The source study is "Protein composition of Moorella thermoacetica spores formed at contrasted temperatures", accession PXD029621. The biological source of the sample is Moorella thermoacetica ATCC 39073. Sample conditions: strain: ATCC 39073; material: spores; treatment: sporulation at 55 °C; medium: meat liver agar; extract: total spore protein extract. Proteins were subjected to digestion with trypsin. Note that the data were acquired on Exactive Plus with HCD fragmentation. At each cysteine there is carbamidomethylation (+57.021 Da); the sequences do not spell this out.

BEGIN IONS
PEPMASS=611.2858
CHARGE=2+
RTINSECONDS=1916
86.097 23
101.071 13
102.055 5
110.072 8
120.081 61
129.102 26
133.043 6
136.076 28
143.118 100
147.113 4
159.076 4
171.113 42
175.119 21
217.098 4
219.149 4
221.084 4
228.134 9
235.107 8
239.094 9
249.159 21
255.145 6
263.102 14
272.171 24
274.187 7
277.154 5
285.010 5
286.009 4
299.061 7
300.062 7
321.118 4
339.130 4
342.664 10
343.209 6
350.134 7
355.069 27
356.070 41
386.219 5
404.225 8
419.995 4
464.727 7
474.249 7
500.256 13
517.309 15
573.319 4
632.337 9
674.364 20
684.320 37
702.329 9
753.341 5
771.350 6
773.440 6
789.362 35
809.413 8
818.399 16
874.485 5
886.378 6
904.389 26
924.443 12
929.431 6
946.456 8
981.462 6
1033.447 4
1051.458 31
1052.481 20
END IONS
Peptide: AVFDSW[+15.9949]NNPR
Reliability: 0.90
Other candidates: none in contention
Formula: C54H76N16O17; Precursor error: -0.3 ppm; Intensity explained: 45%; Backbone bonds with an ion: 7 of 9; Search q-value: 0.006; Order not fixed by the main ion series: A1-V2
Peak identities: 175.12 (y1 +R); 272.17 (y2 +P); 500.26 (y4 +NN); 702.33 (y5 +W[+15.9949]); 789.36 (y6 +S); 904.39 (y7 +D); 1051.46 (y8 +F); 171.11 (b2 +AV); 255.15 (y2-NH3); 771.35 (y6-H2O); 886.38 (y7-H2O); 1033.45 (y8-H2O); 143.12 (a2); 235.11 (int. FD-CO); 263.10 (int. FD); 350.13 (int. FDS); 120.08 (immonium F)